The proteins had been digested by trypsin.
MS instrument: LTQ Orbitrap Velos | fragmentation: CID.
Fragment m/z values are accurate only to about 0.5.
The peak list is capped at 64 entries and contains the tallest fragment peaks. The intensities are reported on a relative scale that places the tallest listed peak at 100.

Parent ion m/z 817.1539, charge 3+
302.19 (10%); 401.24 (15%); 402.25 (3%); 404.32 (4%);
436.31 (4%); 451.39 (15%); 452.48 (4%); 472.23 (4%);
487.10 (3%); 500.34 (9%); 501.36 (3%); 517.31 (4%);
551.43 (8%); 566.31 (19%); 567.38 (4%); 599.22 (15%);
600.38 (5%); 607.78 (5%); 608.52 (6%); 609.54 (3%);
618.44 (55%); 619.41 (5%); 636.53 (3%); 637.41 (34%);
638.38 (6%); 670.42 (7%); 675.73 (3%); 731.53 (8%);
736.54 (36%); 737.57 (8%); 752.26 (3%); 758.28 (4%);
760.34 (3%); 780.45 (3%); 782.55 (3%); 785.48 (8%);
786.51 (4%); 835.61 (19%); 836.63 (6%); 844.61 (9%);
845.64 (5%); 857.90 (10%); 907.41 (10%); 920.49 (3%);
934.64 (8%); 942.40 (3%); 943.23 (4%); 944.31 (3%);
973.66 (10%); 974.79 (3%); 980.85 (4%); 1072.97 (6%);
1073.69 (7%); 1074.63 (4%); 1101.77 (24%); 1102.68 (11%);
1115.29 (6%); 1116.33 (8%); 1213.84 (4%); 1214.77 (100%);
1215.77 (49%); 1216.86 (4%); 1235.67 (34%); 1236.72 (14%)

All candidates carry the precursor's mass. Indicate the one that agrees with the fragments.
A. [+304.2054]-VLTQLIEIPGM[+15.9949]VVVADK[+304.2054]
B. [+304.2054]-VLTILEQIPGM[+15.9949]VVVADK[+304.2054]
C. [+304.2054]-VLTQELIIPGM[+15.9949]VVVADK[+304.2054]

The peptide is [+304.2054]-VLTILEQIPGM[+15.9949]VVVADK[+304.2054] (B). Match counts for b and y ions: 12 for A, 15 for B and 13 for C.

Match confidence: 99%
Marked peaks:
451.39: y1
566.31: y2
637.41: y3
736.54: y4
835.61: y5
934.64: y6
1235.67: y9
404.32: b1
517.31: b2
731.53: b4
844.61: b5
973.66: b6
1101.77: b7
1214.77: b8
857.90: b13²⁺
500.34: b2-NH3
1073.69: a7
618.44: b3 or y9²⁺
907.41: b14²⁺ or y14-H2O²⁺
452.48: y1 M+1
501.36: b2-NH3 M+1
567.38: y2 M+1
638.38: y3 M+1
737.57: y4 M+1
836.63: y5 M+1
845.64: b5 M+1
974.79: b6 M+1
1102.68: b7 M+1
1215.77: b8 M+1
1236.72: y9 M+1